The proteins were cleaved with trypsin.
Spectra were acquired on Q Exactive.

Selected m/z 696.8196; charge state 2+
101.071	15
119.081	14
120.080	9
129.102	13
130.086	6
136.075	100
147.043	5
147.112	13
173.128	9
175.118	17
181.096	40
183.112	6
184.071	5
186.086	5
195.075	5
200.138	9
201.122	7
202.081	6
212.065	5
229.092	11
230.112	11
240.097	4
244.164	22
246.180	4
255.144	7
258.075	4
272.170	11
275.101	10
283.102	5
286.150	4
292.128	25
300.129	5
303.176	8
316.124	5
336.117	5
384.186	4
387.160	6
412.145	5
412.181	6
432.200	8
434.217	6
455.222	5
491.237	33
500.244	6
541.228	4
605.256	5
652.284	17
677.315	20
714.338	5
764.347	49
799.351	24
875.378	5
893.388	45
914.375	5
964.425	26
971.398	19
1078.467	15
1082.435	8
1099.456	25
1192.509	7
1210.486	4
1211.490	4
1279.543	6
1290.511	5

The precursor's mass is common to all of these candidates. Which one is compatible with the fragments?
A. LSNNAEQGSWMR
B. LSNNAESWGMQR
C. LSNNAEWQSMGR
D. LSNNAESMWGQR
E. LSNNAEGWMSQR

Answer B: LSNNAESWGMQR. Matched b and y ions stand at 9 for A, 13 for B, 9 for C, 11 for D and 10 for E.

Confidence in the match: 99%
Peak labels:
y6	764.347
y7	893.388
y4	491.237
y8	964.425
y5	677.315
y1	175.118
imm(Q)	101.071
y9	1078.467
a2	173.128
y2	303.176
b2	201.122
y10	1192.509
y11	1279.543
b4-17	412.181
int. SNNA	387.160
y3	434.217
b2-18	183.112
b5	500.244
int. NNA	300.129
y7-18	875.378
int. SNN	316.124
y2-17	286.150
Looks chimeric with: YQQGDFGYC[+57.0215]PR, 2+, precursor 695.80. Ions: y2 272.170, b2 292.128, y3 432.200, y5 652.284, y6 799.351, y7 914.375, y8 971.398, y9 1099.456